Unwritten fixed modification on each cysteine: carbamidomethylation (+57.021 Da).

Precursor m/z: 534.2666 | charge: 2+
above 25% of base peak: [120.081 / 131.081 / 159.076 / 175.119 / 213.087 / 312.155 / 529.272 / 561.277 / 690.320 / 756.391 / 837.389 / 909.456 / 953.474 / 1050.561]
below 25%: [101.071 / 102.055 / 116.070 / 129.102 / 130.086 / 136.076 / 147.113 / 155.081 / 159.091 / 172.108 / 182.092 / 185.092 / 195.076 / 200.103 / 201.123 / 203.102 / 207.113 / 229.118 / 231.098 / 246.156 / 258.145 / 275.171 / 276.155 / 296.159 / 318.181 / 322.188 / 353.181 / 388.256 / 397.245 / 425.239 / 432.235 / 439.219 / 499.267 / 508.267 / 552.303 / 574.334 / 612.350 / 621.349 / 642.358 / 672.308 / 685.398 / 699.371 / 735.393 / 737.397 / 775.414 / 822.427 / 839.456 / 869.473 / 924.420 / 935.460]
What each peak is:
120.081: imm. F
131.081: a2
159.076: b2
159.091: imm. W
175.119: y1
322.188: y2
508.267: y3
561.277: int(NLWF)
621.349: y4
735.393: y5
822.427: y6
909.456: y7
Shortlist:
1. SASSNLWFR	0.99
PTMs: none
Chemical formula: C48H70N14O14
Monoisotopic mass: 1066.5196 Da
Error: -0.9 ppm
Share of listed intensity explained: 25%
Measured neutral mass: 1066.519 Da
Residues whose order the peaks leave open: S1-A2

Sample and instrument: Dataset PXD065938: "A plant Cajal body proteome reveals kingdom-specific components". Taxonomy: Nicotiana benthamiana. Experimental condition: material: leaf nuclear fractions and isolated Cajal bodies; extract: fluorescence-activated sorted nuclei and particles, crosslink reversed; method: label-free, Orbitrap Exploris 480, top20 HCD; pooled peak list. Protease: trypsin. The peak lists were processed by MaxQuant, which moves fragments of known charge to their 1+ m/z.